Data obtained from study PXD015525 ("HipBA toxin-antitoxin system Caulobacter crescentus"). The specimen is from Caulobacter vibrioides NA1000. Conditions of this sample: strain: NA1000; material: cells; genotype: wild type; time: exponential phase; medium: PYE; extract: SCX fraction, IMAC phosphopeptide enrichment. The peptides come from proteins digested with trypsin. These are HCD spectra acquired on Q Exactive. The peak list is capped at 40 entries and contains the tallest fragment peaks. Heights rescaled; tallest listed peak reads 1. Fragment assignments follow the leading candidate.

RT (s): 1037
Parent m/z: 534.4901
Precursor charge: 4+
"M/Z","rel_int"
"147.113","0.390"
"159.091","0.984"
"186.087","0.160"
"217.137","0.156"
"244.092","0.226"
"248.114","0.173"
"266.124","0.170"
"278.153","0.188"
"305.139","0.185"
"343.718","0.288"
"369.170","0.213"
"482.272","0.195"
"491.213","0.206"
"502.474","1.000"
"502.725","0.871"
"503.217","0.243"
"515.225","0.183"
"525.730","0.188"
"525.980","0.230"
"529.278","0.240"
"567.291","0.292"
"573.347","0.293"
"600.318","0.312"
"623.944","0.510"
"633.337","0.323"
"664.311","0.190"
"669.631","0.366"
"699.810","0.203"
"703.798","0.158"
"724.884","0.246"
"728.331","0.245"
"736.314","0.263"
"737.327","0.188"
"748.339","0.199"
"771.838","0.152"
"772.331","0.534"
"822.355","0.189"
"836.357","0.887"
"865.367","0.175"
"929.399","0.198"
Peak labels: y1+ (147.113) | imm(W) (159.091) | b3-H2O+ (248.114) | b3+ (266.124) | y2+ (278.153) | b7++ (369.170) | b13+++ (491.213) | y16++++ (502.474) | y16++++ M+1 (502.725) | y15+++ (623.944) | y5+ (664.311) | y16+++ (669.631) | y11++ (699.810) | b13++ (736.314) | b7+ (737.327) | b14++ (771.838) | b15++ (836.357) | b16++ (929.399)
Peptide matches:
#1 GAHAREDFSDRNDAEWMK: 0.90
PTMs: none
Elemental formula: C89H131N29O31S
Share of listed intensity explained: 58%
Cleavages seen: 8 of 17
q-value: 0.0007
Protein match: Succinate dehydrogenase flavoprotein subunit (CCNA_03642, A0A0H3CCQ9)
Protein positions: 539-556
Taxon: Caulobacter vibrioides